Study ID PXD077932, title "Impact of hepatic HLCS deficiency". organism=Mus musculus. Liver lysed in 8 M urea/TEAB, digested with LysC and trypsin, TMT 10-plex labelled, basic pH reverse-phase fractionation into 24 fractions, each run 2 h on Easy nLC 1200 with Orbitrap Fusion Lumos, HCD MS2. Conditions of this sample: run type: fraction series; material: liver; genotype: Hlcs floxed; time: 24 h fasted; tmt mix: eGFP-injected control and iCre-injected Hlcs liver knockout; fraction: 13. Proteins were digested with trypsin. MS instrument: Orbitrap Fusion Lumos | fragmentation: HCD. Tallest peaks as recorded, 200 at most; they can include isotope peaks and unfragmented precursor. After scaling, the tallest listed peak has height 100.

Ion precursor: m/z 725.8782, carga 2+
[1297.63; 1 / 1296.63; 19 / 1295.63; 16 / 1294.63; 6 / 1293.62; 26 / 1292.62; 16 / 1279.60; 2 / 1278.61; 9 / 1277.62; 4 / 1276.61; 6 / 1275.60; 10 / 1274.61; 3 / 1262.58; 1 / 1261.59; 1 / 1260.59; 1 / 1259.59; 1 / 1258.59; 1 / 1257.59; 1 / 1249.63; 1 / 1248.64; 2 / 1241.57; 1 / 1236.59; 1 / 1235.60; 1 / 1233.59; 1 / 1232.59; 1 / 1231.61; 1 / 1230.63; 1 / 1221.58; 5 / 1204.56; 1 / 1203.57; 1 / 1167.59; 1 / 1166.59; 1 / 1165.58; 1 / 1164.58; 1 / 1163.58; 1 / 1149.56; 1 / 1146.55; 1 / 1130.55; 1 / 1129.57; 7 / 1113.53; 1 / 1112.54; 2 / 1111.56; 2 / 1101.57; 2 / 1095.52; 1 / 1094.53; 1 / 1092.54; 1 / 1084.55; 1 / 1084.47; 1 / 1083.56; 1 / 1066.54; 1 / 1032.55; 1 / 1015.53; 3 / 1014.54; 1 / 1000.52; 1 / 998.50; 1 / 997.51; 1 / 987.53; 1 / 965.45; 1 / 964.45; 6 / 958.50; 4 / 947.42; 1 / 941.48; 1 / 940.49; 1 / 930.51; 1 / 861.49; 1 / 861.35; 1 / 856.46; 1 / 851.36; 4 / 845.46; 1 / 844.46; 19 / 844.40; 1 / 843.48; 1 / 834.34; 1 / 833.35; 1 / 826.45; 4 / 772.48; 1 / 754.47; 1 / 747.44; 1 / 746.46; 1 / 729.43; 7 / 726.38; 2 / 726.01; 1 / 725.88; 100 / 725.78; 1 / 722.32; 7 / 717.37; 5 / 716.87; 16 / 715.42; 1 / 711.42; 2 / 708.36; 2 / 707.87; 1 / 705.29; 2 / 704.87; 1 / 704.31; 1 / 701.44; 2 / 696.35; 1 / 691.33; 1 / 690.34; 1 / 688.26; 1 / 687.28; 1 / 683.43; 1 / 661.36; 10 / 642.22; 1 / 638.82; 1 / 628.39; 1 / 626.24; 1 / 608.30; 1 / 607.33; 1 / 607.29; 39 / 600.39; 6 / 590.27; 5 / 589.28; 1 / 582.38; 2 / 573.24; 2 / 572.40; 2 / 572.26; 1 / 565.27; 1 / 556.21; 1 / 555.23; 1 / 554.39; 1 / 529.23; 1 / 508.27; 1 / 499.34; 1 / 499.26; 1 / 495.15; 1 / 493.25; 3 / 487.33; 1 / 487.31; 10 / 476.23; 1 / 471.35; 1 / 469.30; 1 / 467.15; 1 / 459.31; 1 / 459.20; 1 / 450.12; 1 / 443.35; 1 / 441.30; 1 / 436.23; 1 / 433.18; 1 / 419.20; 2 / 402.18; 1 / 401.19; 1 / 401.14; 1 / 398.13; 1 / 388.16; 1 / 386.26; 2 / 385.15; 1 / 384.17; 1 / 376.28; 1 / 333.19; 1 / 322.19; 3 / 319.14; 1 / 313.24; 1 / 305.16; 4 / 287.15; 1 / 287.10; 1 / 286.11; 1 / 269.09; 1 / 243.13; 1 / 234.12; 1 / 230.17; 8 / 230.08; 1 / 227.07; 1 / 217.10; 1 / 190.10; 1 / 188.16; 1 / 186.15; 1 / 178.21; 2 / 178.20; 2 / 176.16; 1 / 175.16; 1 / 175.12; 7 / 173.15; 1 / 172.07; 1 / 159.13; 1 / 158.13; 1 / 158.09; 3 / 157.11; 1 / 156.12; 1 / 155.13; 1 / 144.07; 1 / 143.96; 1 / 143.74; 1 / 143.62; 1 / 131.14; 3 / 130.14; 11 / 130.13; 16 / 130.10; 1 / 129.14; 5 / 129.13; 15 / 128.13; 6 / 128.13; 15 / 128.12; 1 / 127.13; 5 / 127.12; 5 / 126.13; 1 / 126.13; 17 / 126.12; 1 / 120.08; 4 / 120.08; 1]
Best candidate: EK(tmt)IEDNGNFR (99%)
Chemical formula: C59[13C]4H100N17[15N]O21
Error: +0.2 ppm
Bonds covered: 9 of 9
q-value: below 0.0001
Order not fixed by the main ion series: none
Fragment ions:
m/z 120.08: F immonium
m/z 126.12: reporter ion
m/z 126.13: reporter ion
m/z 126.13: reporter ion
m/z 127.12: reporter ion
m/z 127.13: reporter ion
m/z 128.12: reporter ion
m/z 128.13: reporter ion
m/z 128.13: reporter ion
m/z 129.13: reporter ion
m/z 129.14: reporter ion
m/z 130.13: reporter ion
m/z 130.14: reporter ion
m/z 131.14: reporter ion
m/z 157.11: y1-H2O
m/z 158.09: y1-NH3
m/z 172.07: NG internal
m/z 175.12: y1
m/z 230.08: DN internal
m/z 230.17: whole tag
m/z 243.13: IE internal
m/z 286.11: NGN internal
m/z 287.10: DNG internal
m/z 305.16: y2-NH3
m/z 319.14: GNF internal
m/z 322.19: y2
m/z 401.14: DNGN internal
m/z 419.20: y3-NH3
m/z 433.18: NGNF internal
m/z 436.23: y3
m/z 443.35: K(tmt)I-CO internal
m/z 459.31: a2
m/z 469.30: b2-H2O
m/z 471.35: K(tmt)I internal
m/z 476.23: y4-NH3
m/z 487.31: b2
m/z 493.25: y4
m/z 499.26: b7-H2O(2+)
m/z 508.27: b7(2+)
m/z 572.40: a3
m/z 582.38: b3-H2O
m/z 590.27: y5-NH3
m/z 600.39: b3
m/z 607.29: y5
m/z 608.30: y5 isotope
m/z 638.82: b9(2+)
m/z 661.36: y9(2+)
m/z 701.44: a4
m/z 704.31: y6-H2O
m/z 705.29: y6-NH3
m/z 711.42: b4-H2O
m/z 715.42: K(tmt)IED internal
m/z 716.87: precursor-H2O(2+)
m/z 717.37: precursor-NH3(2+)
m/z 722.32: y6
m/z 725.88: precursor(2+)
m/z 726.38: precursor(2+) isotope
m/z 729.43: b4
m/z 826.45: b5-H2O
m/z 833.35: y7-H2O
m/z 834.34: y7-NH3
m/z 844.46: b5
m/z 845.46: b5 isotope
m/z 851.36: y7
m/z 930.51: a6
m/z 940.49: b6-H2O
m/z 941.48: b6-NH3
m/z 947.42: y8-NH3
m/z 958.50: b6
m/z 964.45: y8
m/z 965.45: y8 isotope
m/z 987.53: a7
m/z 997.51: b7-H2O
m/z 998.50: b7-NH3
m/z 1015.53: b7
m/z 1101.57: a8
m/z 1111.56: b8-H2O
m/z 1112.54: b8-NH3
m/z 1129.57: b8